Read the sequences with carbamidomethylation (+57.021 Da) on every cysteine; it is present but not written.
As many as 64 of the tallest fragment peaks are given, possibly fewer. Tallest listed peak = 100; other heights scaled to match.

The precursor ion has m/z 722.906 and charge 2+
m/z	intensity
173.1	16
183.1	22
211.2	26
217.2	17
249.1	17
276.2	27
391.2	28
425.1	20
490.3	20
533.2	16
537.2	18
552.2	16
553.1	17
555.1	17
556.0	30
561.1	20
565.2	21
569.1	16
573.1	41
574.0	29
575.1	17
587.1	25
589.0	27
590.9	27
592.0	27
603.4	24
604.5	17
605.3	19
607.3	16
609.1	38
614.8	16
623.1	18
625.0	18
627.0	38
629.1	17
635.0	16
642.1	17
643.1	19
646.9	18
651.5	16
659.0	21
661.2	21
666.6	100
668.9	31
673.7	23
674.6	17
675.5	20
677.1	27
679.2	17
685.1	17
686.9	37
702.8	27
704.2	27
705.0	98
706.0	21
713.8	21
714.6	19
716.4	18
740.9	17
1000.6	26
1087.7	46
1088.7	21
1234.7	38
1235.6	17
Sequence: LPFSGQVLLVDEK (very high)
Mods: none; Formula: C67H109N15O20; Calculated monoisotopic mass: 1443.7973 Da; Explained intensity: 30%; Neutral mass: 1443.797 Da; Peptide ends: one end was not made by the enzyme; Residues whose order the peaks leave open: G5-V7, E12-K13
Labelled peaks:
- 183.1: a2
- 211.2: b2
- 276.2: y2
- 391.2: y3
- 490.3: y4
- 603.4: y5
- 609.1: y11-H2O²⁺
- 666.6: y12²⁺
- 713.8: parent-H2O²⁺
- 716.4: y6
- 1000.6: y9
- 1087.7: y10
- 1088.7: y10 iso1
- 1234.7: y11
- 1235.6: y11 iso1

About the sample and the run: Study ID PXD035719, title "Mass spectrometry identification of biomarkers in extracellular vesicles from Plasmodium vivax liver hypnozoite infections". The sample: material: plasma extracellular vesicles. Cleavage enzyme: trypsin. Fragment spectra were generated by HCD and measured on Orbitrap Fusion Lumos. Low-resolution MS/MS; allow 0.5 m/z on fragment masses.